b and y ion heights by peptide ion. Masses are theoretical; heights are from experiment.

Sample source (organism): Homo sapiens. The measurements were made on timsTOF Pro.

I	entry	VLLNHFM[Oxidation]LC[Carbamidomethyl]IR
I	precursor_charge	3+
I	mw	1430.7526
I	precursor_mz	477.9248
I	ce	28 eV
m/z (Th);Rel. Int.;ion
448.234;100;y3
436.228;78;b7++
496.744;77;y7++
666.849;53;y10++
610.307;52;y9++
288.203;51;y2
553.765;47;y8++
708.353;41;y5
213.160;37;b2
561.318;31;y4
855.422;29;y6
992.480;14;y7
1106.523;7;y8
END

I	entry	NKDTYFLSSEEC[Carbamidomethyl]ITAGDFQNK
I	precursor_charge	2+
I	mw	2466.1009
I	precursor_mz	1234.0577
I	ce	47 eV
m/z (Th);Rel. Int.;ion
622.283;100;b5
769.352;95;b6
708.331;64;y6
536.283;53;y4
459.220;43;b4
882.436;39;b7
1585.680;36;y14
880.416;34;y8
END

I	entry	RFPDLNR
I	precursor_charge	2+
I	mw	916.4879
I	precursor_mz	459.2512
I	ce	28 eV
m/z (Th);Rel. Int.;ion
516.257;100;b4
761.394;45;y6
517.273;42;y4
402.246;41;y3
614.326;41;y5
629.341;26;b5
289.162;21;y2
304.177;15;b2
743.383;14;b6
401.230;9;b3
END

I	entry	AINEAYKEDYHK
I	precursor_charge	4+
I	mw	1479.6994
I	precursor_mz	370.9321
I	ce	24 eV
m/z (Th);Rel. Int.;ion
691.305;100;y5
410.203;89;y6++
284.172;65;y2
491.735;64;y7++
819.400;62;y6
447.235;54;y3
982.463;39;y7
428.214;35;b4
562.262;30;y4
END